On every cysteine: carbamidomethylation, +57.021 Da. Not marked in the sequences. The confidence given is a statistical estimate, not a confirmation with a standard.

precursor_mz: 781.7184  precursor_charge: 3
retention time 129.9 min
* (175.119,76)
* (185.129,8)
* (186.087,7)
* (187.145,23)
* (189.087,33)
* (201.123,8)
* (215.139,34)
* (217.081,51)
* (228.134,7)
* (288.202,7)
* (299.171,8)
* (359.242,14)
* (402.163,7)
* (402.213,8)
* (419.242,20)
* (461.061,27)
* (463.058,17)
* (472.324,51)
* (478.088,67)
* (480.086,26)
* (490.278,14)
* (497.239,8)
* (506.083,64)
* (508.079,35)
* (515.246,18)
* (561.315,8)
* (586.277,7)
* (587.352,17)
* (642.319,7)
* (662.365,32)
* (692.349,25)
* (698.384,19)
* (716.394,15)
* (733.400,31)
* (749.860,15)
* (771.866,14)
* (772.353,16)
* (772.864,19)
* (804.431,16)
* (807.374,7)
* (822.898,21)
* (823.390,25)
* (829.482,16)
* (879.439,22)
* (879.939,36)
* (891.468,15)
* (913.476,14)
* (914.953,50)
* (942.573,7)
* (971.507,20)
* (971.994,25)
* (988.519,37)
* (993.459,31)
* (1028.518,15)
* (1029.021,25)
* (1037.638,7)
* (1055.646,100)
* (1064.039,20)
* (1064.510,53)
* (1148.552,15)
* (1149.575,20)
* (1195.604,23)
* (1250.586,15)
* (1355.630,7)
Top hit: SEANLALFVLDCPSAATAAPFR with a sodium ion in place of a proton (+21.982 Da); the site is not settled
Match probability: 90%
Organism: Ruegeria pomeroyi
Interpreted peaks: {"175.119": "y1", "217.081": "b2", "914.953": "y17²⁺", "988.519": "y10", "879.939": "y16²⁺ iso1", "189.087": "a2", "662.365": "y6", "733.400": "y7", "1029.021": "y19²⁺ iso1", "1195.604": "b11", "879.439": "y16²⁺", "822.898": "y15²⁺", "1064.039": "y20²⁺", "419.242": "y3", "971.507": "y18²⁺", "515.246": "b5", "804.431": "y8", "1028.518": "y19²⁺", "891.468": "y9", "1148.552": "y11", "490.278": "y4", "299.171": "int(ANL)", "402.213": "y3-NH3", "561.315": "y5", "497.239": "b5-H2O", "1355.630": "b12", "586.277": "b6", "402.163": "b4"}

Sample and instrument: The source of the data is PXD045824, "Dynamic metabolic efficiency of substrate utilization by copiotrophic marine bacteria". The study's record names Alteromonas macleodii and Ruegeria pomeroyi DSS-3. Sample conditions: strain: DSS-3; material: cells; medium: acetate. Protein digestion was performed with trypsin. Mass spectrometer: Orbitrap Fusion.